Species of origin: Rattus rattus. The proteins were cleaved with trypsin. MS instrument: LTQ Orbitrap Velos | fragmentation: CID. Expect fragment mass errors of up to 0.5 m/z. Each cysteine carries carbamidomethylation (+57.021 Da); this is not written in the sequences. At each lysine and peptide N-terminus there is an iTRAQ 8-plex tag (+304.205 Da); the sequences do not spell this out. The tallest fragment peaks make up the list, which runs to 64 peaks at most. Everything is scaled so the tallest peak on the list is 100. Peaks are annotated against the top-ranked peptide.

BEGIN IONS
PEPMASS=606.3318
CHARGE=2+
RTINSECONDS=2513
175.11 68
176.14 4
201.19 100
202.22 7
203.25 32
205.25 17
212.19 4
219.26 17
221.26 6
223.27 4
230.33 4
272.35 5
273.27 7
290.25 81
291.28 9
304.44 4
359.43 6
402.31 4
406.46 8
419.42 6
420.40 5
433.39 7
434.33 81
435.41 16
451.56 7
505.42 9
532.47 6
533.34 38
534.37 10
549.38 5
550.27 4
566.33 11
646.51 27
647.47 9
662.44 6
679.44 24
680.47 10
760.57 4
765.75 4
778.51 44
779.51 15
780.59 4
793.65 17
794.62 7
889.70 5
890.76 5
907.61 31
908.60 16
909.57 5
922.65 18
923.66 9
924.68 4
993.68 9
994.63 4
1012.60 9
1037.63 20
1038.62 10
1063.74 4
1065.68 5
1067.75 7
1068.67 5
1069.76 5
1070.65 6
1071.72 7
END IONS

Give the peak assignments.
ion	m/z
y1	175.11
y2	290.25
y3	419.42
y4	566.33
y5	679.44
y6	778.51
b1	434.33
b2	533.34
b3	646.51
b4	793.65
b5	922.65
b6	1037.63
y2-NH3	273.27
y3-NH3	402.31
y4-NH3	549.38
y5-NH3	662.44
y6-H2O	760.57
a1	406.46
a2	505.42
b1 M+1	435.41
b2 M+1	534.37
b3 M+1	647.47
y5 M+1	680.47
y6 M+1	779.51
b4 M+1	794.62
b5 M+1	923.66
b6 M+1	1038.62

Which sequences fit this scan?
EVLFEDR
Confidence in the match: secure

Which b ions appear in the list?
b1, b2, b3, b4, b5 and b6.